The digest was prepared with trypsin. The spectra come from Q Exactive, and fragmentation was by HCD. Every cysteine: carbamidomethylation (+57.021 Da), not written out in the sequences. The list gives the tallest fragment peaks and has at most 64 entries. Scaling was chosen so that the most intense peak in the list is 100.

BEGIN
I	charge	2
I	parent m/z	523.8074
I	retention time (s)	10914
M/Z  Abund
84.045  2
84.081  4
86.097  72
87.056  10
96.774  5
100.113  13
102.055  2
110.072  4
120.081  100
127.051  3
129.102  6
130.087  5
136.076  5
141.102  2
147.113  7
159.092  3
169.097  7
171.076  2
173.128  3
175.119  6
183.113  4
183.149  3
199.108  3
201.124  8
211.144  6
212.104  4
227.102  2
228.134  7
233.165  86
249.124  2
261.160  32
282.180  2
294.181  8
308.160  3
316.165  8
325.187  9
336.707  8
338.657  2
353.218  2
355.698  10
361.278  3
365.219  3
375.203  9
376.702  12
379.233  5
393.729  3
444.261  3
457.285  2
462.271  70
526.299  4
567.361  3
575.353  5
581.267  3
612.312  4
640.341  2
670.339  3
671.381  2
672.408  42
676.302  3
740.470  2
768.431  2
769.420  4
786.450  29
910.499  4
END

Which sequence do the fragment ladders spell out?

Precursor record: m/z 523.8074 | charge 2+ | neutral mass 1045.600 Da.

y series, reading in from the C-terminus, initial value water plus a proton (19.018):
y1 147.113: +128.095 = K
y2 294.181: +147.068 = F
y3 365.219: +71.038 = A
y4 462.271: +97.052 = P
y5 575.353: +113.082 = L/I
y6 672.408: +97.055 = P
y7 786.450: +114.042 = N
Difference between MH+ and the last y ion: 260.16 = perhaps F + L/I (order unknown)

b series | from N-terminus | start H+ (1.007):
b2 261.160: +260.153 = perhaps F + L/I (order unknown)
b3 375.203: +114.043 = N

Together the steps give [gap 260.153]NPLPAFK, with each open stretch written as its mass. Each L may be isoleucine.

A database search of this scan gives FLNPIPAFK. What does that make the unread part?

- FL: calculated 260.152, observed 260.153
The whole peptide comes to 1045.596 Da, against 1045.600 measured.

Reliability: 99%
Peaks accounted for:
- 84.081: Imm-K-NH3
- 86.097: Imm-L/I
- 87.056: Imm-N
- 120.081: Imm-F
- 129.102: y1-H2O
- 130.087: y1-NH3
- 141.102: internal PA-CO
- 147.113: y1
- 169.097: internal PA
- 183.149: internal PI-CO
- 211.144: internal PI
- 212.104: internal NP
- 228.134: internal LN
- 233.165: a2
- 261.160: b2
- 282.180: internal IPA
- 294.181: y2
- 316.165: internal PAF
- 325.187: internal LNP
- 336.707: y6 2+
- 365.219: y3
- 375.203: b3
- 379.233: internal PIPA
- 393.729: y7 2+
- 444.261: y4-H2O
- 462.271: y4
- 526.299: internal PIPAF
- 575.353: y5
- 672.408: y6
- 769.420: y7-NH3
- 786.450: y7